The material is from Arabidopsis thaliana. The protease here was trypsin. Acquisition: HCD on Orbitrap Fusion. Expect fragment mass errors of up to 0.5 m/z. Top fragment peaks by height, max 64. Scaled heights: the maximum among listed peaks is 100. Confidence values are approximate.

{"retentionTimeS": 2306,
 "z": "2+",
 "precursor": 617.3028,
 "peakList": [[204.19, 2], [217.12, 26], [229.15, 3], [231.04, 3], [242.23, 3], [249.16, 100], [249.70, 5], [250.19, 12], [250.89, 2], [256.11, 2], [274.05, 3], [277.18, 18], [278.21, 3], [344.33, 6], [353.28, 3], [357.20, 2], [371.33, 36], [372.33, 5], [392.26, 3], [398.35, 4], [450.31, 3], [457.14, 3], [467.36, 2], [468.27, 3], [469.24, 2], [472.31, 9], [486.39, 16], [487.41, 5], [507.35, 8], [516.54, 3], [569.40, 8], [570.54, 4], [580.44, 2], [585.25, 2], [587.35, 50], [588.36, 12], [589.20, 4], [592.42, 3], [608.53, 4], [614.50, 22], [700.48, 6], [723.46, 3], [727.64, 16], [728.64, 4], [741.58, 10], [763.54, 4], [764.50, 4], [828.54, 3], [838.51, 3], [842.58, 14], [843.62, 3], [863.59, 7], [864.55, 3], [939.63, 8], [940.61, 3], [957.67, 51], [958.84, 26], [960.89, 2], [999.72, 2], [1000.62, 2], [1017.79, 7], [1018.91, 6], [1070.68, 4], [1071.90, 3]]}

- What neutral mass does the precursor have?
  Multiplying (m/z − 1.00728) by 2 gives a neutral mass of 1232.591 Da.

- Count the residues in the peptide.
  Residue count: 11.

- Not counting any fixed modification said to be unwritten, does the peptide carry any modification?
  Negative.

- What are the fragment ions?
  y2 (217.12); a2 (249.16); b2 (277.18); y4-H2O (353.28); y4 (371.33); y4 isotope (372.33); b3 (392.26); y5-H2O (468.27); y5 (486.39); y5 isotope (487.41); b4 (507.35); a5 (592.42); y6 (614.50); y7 (727.64); y7 isotope (728.64); y8 (842.58); y8 isotope (843.62); b7 (863.59); b7 isotope (864.55); y9-H2O (939.63); y9 (957.67); y9 isotope (958.84); b9-H2O (999.72); y10 (1070.68)

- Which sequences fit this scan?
  YIDDLKDPGPT - confident

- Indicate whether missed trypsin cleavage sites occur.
  Cleavage was missed after K6, for a total of 1.